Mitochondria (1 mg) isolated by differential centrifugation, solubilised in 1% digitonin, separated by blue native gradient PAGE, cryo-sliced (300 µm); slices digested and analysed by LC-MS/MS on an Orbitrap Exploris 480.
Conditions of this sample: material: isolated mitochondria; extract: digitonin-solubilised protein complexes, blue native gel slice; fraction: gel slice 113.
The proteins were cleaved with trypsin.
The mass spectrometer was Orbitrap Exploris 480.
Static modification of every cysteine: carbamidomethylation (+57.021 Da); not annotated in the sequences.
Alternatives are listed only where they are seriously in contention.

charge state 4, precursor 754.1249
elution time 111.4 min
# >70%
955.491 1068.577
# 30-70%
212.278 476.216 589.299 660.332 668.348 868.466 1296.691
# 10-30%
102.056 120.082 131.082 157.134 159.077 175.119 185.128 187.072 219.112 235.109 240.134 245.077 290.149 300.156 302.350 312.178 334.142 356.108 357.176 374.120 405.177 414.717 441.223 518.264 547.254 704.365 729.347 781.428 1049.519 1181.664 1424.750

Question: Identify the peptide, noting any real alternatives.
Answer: LADFAAAVSAGEEDELQDILSSLNIEHR
Confidence in the match: very strong, 99%

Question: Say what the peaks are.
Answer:
955.491 y8
1068.577 y9
660.332 b7
1296.691 y11
868.466 y7
589.299 b6
668.348 y5
312.178 y2
441.223 y3
187.072 internal AD
157.134 a2
245.077 internal ED
185.128 b2
175.119 y1
781.428 y6
159.077 internal SA
357.176 internal LQD
405.177 internal ADFA
334.142 internal ADF
1181.664 y10
1424.750 y12
300.156 b3
518.264 b5
356.108 internal EED-H2O
102.056 imm. E
290.149 internal FAA
704.365 y12-NH3++
374.120 internal EED
131.082 internal SA-CO
219.112 internal FA
120.082 imm. F

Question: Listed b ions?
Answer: b2, b3, b5, b6 and b7.

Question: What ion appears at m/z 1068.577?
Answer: The ion y9 accounts for m/z 1068.577: the last 9 residues (LSSLNIEHR), charge 1+.

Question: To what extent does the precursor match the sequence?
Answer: Using the theoretical m/z of 754.1242, one obtains an error of +1.0 ppm.

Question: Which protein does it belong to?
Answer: Lon protease homolog, mitochondrial (PIM1, P36775), residues 441 to 468.